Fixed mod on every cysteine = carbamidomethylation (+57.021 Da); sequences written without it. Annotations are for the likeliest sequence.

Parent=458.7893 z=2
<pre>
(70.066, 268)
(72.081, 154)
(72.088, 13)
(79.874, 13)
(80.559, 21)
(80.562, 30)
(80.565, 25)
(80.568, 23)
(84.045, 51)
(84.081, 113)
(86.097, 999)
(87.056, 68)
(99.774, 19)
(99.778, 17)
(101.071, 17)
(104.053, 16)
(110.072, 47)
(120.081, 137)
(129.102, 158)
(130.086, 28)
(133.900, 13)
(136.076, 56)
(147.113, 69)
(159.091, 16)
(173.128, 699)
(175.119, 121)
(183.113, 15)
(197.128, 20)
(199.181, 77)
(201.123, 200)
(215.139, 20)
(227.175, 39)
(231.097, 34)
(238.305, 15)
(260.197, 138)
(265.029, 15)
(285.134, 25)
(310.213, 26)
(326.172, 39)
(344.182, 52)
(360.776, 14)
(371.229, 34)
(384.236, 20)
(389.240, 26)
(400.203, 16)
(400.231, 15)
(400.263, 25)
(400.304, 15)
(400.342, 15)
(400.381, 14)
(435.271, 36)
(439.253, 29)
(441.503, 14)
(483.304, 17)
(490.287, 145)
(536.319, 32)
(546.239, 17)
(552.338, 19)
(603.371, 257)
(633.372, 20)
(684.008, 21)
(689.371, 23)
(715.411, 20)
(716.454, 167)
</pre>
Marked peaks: 84.045 imm(E-H2O), 84.081 imm(K-NH3), 86.097 imm(L/I), 129.102 y1-H2O, 130.086 y1-NH3, 147.113 y1, 173.128 a2, 183.113 b2-H2O, 197.128 internal LT-H2O, 199.181 internal LI-CO, 201.123 b2, 215.139 internal LT, 227.175 internal LI, 231.097 internal TE, 260.197 y2, 326.172 internal LTE-H2O, 344.182 internal LTE, 371.229 y3-H2O, 389.240 y3, 490.287 y4, 603.371 y5, 716.454 y6
Peptide call: SLILTELK
Confidence: near certain
PTMs: none
Elemental formula: C42H77N9O13
Precursor mass error: -0.0 ppm
Intensity explained: 69%
Bonds covered: 6 of 7
Observed mass: 915.564 Da
Order not shown by the fragments: S1-L2

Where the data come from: Organism: Schistosoma mansoni. Experimental condition: material: esophageal fragment; time: adult, 45 days after mouse infection. The sample was digested using trypsin.